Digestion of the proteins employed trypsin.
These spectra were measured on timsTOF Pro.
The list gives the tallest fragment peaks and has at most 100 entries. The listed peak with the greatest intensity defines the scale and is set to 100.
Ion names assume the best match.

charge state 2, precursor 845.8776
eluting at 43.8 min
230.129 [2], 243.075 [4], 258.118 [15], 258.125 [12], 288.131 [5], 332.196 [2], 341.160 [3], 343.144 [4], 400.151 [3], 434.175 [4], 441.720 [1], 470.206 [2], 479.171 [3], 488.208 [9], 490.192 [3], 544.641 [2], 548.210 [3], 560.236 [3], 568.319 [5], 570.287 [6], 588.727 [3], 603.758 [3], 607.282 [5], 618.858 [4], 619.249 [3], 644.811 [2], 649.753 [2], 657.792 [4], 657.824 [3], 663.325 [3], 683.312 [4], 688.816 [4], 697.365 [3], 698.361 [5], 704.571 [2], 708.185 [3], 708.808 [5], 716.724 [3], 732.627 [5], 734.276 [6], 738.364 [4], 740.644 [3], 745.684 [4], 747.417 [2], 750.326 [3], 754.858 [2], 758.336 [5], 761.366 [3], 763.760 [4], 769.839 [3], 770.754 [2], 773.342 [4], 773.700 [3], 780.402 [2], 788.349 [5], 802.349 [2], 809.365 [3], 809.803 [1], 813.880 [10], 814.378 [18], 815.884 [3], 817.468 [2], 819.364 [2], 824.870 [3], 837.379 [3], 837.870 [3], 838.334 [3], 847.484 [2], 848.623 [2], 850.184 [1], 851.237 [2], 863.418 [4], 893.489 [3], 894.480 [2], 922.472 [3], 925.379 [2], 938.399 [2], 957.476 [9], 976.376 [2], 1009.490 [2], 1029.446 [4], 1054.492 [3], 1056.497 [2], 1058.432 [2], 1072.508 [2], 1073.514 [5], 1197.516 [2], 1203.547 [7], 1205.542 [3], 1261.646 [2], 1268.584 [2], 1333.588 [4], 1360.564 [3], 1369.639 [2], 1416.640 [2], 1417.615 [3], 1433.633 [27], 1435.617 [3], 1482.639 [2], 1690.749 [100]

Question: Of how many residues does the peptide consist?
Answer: 14 residues.

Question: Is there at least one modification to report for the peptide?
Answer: Yes, report oxidation on M8.

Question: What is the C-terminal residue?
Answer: Lysine, symbol K.

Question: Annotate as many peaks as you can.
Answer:
  332.196 y3 +GQK
  568.319 y5 +HV
  697.365 y6 +E
  957.476 y8 +IM[+15.9949]
  1072.508 y9 +D
  1203.547 y10 +M
  1433.633 y12 +TE
  258.125 b2 +AW
  488.208 b4 +TE
  619.249 b5 +M
  734.276 b6 +D
  708.808 b12^2
  780.402 y7-CH4SO
  1054.492 y9-H2O
  1268.584 y11-CH4SO
  657.792 y11-H2O^2
  1369.639 y12-CH4SO
  1416.640 y12-NH3
  341.160 b3-H2O
  470.206 b4-H2O
  976.376 b8-H2O
  230.129 a2
  813.880 precursor-CH4SO^2
  837.379 precursor-NH3^2
  1690.749 precursor
  814.378 precursor-CH4SO^2 M+1

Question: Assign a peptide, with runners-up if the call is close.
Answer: AWTEMDIM[+15.9949]EHVGQK (99%)

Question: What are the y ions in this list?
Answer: y3, y5, y6, y8, y9, y10 and y12.

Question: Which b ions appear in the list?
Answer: b2, b4, b5, b6 and b12.

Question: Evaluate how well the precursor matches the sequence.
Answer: Computed m/z 845.8818, giving -5.0 ppm error.

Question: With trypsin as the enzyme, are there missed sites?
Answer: No.